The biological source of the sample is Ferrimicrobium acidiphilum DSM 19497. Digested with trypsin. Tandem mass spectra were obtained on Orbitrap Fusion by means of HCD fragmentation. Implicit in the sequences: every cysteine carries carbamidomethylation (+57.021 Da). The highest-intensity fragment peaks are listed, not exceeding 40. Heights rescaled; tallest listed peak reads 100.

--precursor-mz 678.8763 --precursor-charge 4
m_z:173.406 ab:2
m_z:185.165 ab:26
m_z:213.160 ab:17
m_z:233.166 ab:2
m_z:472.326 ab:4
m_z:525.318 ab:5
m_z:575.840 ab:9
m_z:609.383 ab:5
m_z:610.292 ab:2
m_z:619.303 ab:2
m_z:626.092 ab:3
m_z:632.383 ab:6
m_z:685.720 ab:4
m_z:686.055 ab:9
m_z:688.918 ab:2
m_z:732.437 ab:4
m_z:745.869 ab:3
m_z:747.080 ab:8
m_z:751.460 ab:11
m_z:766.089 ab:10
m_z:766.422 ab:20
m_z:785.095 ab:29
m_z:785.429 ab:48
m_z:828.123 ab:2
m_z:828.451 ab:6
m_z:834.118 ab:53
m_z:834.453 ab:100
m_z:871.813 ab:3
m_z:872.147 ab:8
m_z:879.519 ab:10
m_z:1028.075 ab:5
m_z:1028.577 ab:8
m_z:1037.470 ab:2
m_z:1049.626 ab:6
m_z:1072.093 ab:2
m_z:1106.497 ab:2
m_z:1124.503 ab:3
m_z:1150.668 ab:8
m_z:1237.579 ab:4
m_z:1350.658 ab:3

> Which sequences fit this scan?
VLFGGPSPEHDISILTGLQAAHALLR
Est. probability: 0.99

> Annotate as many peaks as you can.
a2 = 185.165, b2 = 213.160, y4 = 472.326, y10^2 = 525.318, y11^2 = 575.840, y5 = 609.383, y12^2 = 632.383, y19^3 = 685.720, y19^3 13C = 686.055, y13^2 = 688.918, y14^2 = 732.437, y21^3 = 747.080, y7 = 751.460, y22^3 = 766.089, y22^3 13C = 766.422, y23^3 = 785.095, y23^3 13C = 785.429, y24^3 = 834.118, y24^3 13C = 834.453, y25^3 = 871.813, y25^3 13C = 872.147, y8 = 879.519, y19^2 = 1028.075, y19^2 13C = 1028.577, y10 = 1049.626, y11 = 1150.668

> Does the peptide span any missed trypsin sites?
None present.